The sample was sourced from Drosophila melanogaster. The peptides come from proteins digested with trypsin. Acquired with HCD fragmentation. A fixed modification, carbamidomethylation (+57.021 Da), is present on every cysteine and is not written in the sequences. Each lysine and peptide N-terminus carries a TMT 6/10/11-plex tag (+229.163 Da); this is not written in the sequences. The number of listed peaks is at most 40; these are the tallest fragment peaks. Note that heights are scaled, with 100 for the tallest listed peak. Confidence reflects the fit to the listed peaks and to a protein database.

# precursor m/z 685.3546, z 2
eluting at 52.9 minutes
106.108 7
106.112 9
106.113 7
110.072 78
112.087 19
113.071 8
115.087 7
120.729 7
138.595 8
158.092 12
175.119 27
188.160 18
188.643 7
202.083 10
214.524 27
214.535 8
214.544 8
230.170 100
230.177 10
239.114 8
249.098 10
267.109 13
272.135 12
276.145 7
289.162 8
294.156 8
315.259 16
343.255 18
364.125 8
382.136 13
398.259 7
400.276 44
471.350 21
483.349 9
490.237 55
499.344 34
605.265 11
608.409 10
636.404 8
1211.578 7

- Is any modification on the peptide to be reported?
  Modifications to report: none.

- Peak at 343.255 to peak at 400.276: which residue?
  Gap of 57.021 observed, consistent with residue mass 57.021 for glycine (G).

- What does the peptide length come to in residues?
  Number of residues: 10.

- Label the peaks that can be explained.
  * 175.119 = y1
* 289.162 = y2
* 490.237 = y4
* 605.265 = y5
* 343.255 = b1
* 400.276 = b2
* 499.344 = b3
* 636.404 = b4
* 158.092 = y1-NH3
* 272.135 = y2-NH3
* 315.259 = a1
* 471.350 = a3
* 608.409 = a4
* 202.083 = internal SN
* 239.114 = internal HE-CO
* 249.098 = internal HE-H2O
* 267.109 = internal HE
* 294.156 = internal GVH
* 364.125 = internal HED-H2O
* 382.136 = internal HED
* 110.072 = immonium H
* 112.087 = immonium R-NH3
* 230.170 = cleaved tag

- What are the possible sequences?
  1. LGVHEDSNNR - 0.99